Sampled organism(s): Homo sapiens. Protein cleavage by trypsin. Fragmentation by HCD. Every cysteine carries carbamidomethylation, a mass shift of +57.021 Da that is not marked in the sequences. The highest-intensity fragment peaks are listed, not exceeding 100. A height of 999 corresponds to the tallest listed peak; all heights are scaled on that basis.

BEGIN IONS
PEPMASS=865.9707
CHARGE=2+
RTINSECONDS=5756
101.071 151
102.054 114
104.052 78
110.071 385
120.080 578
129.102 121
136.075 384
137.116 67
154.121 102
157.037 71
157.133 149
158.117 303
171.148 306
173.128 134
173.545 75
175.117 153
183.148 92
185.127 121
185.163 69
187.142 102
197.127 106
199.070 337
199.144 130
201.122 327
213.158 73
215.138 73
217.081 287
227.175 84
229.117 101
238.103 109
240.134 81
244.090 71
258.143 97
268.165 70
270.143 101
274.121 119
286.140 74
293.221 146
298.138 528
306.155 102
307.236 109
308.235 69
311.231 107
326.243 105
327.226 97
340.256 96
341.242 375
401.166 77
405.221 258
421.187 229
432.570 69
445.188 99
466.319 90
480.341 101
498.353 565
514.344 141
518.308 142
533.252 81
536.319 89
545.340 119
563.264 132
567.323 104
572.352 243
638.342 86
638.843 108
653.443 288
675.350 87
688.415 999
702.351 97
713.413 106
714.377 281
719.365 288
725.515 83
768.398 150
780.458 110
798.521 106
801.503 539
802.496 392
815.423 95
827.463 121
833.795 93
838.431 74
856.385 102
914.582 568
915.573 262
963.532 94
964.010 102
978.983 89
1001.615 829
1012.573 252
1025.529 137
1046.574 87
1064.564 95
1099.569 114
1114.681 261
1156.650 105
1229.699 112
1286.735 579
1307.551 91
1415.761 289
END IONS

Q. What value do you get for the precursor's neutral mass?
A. Using (m/z − 1.00728) × 2, the mass is 1729.927 Da.

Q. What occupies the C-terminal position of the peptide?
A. Arginine, written R.

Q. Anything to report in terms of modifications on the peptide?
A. No modifications to list.

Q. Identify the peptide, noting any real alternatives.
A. DTVEGDLSLLGLLVMR, almost certain, 99%

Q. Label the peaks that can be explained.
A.
  102.054 immonium E
  104.052 immonium M
  175.117 y1
  199.070 b2-H2O
  217.081 b2
  298.138 b3-H2O
  306.155 y2
  326.243 LLV internal
  401.166 VEGD internal
  405.221 y3
  445.188 b4
  518.308 y4
  688.415 y6
  801.503 y7
  914.582 y8
  1001.615 y9
  1025.529 b10-H2O
  1114.681 y10
  1229.699 y11
  1286.735 y12
  1415.761 y13

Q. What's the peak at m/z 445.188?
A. The ion b4 gives the peak at m/z 445.188; it corresponds to the first 4 residues (DTVE), charge 1+.